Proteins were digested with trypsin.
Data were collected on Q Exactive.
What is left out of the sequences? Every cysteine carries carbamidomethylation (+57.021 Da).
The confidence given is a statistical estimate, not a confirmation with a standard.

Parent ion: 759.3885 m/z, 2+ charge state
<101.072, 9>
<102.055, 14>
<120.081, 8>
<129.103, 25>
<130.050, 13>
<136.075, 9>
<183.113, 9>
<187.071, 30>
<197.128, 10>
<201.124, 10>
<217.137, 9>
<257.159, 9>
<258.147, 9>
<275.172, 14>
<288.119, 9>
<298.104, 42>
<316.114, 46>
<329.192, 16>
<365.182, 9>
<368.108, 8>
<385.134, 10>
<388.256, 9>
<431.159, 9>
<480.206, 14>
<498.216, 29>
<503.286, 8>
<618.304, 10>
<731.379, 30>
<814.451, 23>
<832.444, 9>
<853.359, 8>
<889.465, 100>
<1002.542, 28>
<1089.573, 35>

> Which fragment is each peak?
y8 at 889.465; b3 at 316.114; b3-H2O at 298.104; y10 at 1089.573; y6 at 731.379; b2 at 187.071; b5-H2O at 498.216; y9 at 1002.542; y1-H2O at 129.103; y2 at 275.172; a1 at 102.055; y5 at 618.304; LS internal at 201.124; a3 at 288.119; y2-H2O at 257.159; y3 at 388.256; LS-H2O internal at 183.113; y7 at 832.444; imm. Q at 101.072; y2-NH3 at 258.147; y4 at 503.286

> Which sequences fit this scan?
EGELSIGTIDDIQK 0.99

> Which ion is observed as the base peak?
You are looking at y8 at m/z 889.465, which corresponds to the last 8 residues (GTIDDIQK), charge 1+.

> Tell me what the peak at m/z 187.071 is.
m/z 187.071 is labelled b2, which refers to the first 2 residues (EG), charge 1+.

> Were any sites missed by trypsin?
The peptide contains none.

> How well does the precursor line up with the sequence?
The mass error is +0.2 ppm, as the calculated m/z is 759.3883.